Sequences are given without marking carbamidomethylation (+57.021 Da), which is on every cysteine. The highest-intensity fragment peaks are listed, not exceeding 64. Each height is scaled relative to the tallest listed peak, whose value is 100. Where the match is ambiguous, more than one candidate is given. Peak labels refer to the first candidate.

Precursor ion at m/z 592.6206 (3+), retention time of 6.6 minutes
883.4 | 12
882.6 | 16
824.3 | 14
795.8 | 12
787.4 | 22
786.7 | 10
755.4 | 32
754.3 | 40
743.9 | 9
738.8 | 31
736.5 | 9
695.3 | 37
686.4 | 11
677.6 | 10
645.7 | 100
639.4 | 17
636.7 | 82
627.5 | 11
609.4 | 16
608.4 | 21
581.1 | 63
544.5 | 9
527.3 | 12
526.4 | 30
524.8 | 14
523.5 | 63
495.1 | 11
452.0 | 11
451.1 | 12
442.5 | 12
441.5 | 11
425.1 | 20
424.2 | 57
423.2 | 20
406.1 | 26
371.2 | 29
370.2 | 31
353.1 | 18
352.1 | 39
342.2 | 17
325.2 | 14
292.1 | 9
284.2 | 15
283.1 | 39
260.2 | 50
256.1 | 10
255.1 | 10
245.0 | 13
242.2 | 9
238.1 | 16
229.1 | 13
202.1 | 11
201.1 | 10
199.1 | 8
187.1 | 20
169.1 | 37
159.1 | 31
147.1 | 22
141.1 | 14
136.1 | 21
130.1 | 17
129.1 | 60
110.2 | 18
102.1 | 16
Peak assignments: 147.1 y1 +K; 260.2 y2 +L; 526.4 y4 +HE; 639.4 y5 +L; 754.3 y6 +D; 882.6 y7 +K; 523.5 y8++ +Y; 581.1 y9++ +D; 645.7 y10++ +E; 695.3 y11++ +V; 738.8 y12++ +S; 187.1 b2 +EG; 129.1 y1-H2O; 242.2 y2-H2O; 736.5 y6-H2O; 169.1 b2-H2O; 283.1 b3-H2O; 370.2 b4-H2O; 102.1 a1; 159.1 a2; 110.2 immonium H; 136.1 immonium Y; 527.3 y4 13C
Possible peptides:
1. EGNSVEDYKDLHELK (99%)
Modifications: none | Formula: C76H118N20O29 | Calculated mass: 1774.8374 Da | Precursor error: +1.5 ppm | Intensity explained: 52% | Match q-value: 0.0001 | Stretches of unproven order: E1-G2, H12-E13

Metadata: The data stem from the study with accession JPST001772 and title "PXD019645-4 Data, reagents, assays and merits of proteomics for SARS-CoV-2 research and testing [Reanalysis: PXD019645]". Cell lysates digested, fractionated, analysed by LC-MS/MS on an Orbitrap Fusion Lumos. For digestion, trypsin was used. For these measurements the instrument was Orbitrap Fusion Lumos. The fragment scans are low resolution (about ±0.5 m/z).